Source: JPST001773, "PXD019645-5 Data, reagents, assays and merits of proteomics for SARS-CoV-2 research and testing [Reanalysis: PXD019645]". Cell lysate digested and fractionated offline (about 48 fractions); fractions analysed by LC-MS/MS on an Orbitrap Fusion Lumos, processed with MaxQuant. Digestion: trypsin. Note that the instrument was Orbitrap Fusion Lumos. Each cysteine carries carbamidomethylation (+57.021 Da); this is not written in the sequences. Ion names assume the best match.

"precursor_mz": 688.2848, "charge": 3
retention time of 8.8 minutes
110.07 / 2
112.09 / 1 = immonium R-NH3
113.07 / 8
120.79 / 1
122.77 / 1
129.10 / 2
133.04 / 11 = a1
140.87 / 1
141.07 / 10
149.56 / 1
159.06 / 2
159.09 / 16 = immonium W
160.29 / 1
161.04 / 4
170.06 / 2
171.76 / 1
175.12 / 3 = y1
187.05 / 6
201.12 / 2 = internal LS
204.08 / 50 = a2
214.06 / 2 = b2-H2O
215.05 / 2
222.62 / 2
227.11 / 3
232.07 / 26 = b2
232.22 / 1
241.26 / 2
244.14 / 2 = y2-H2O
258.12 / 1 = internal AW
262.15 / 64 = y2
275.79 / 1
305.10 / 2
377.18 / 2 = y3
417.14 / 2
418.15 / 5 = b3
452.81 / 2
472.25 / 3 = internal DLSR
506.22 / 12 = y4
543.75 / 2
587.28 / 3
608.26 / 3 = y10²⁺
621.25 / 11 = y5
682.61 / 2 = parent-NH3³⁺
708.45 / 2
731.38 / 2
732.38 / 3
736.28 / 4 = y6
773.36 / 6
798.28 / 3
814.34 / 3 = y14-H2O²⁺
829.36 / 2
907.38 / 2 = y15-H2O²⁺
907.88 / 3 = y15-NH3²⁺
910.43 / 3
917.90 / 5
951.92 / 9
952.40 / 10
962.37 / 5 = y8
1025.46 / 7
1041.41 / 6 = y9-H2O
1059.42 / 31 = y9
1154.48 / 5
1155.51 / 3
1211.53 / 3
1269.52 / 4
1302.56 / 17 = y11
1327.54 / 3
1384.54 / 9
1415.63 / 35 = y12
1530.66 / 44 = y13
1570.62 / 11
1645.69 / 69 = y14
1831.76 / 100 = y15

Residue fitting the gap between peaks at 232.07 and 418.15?
The gap is 186.08, which matches tryptophan (W), residue mass 186.08.

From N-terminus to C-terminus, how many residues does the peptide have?
17 residues.

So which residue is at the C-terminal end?
Arginine [R].

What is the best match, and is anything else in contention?
1. CAWDDLSRPPEDDEDSR (99%)

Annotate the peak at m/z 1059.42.
m/z 1059.42, ion y9, the last 9 residues (PPEDDEDSR), charge 1+.

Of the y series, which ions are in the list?
y1, y2, y3, y4, y5, y6, y8, y9, y10, y11, y12, y13, y14 and y15.

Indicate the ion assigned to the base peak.
The ion y15 gives the peak at m/z 1831.76; it corresponds to the last 15 residues (WDDLSRPPEDDEDSR), charge 1+.

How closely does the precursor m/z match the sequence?
Using the theoretical m/z of 688.2851, one obtains an error of -0.4 ppm.